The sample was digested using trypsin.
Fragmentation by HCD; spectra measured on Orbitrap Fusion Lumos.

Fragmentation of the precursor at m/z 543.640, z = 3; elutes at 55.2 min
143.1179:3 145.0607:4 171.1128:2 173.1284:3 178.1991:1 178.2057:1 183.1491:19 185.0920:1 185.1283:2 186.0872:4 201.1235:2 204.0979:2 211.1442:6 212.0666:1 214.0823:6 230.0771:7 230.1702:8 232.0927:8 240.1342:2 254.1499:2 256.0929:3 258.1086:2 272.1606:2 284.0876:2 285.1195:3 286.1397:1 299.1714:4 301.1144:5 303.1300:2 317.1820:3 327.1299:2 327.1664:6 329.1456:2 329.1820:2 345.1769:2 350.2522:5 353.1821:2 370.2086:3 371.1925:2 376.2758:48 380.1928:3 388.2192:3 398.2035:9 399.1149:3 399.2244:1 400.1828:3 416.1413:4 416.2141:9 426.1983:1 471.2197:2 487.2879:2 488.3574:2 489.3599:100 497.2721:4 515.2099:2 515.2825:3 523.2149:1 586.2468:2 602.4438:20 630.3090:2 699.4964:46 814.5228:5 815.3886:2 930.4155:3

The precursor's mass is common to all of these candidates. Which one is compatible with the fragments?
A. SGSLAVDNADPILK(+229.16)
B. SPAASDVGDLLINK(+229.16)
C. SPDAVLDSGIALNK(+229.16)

A (SGSLAVDNADPILK(+229.16)). How many b and y ions does each candidate match? 14 for A, 3 for B and 2 for C.

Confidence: high
Fragment annotation:
y1 +K(+229.16) 376.2758
y2 +L 489.3599
y3 +I 602.4438
y4 +P 699.4964
y4++ 350.2522
y5 +D 814.5228
b2 +SG 145.0607
b3 +S 232.0927
b4 +L 345.1769
b5 +A 416.2141
b6 +V 515.2825
b7 +D 630.3090
b9 +NA 815.3886
b10 +D 930.4155
b3-H2O 214.0823
b4-H2O 327.1664
b5-H2O 398.2035
b6-H2O 497.2721
a3 204.0979
a4 317.1820
a5 388.2192
a6 487.2879
internal AV-CO 143.1179
internal AV 171.1128
internal SL-CO 173.1284
internal PI-CO 183.1491
internal LA 185.1283
internal NA 186.0872
internal SL 201.1235
internal PI 211.1442
internal DN 230.0771
internal SLA-H2O 254.1499
internal SLA 272.1606
internal AVD 286.1397
internal DNA 301.1144
internal VDN 329.1456
internal GSLA 329.1820
internal LAVD 399.2244
internal AVDN 400.1828
internal DNAD 416.1413
tag ion 230.1702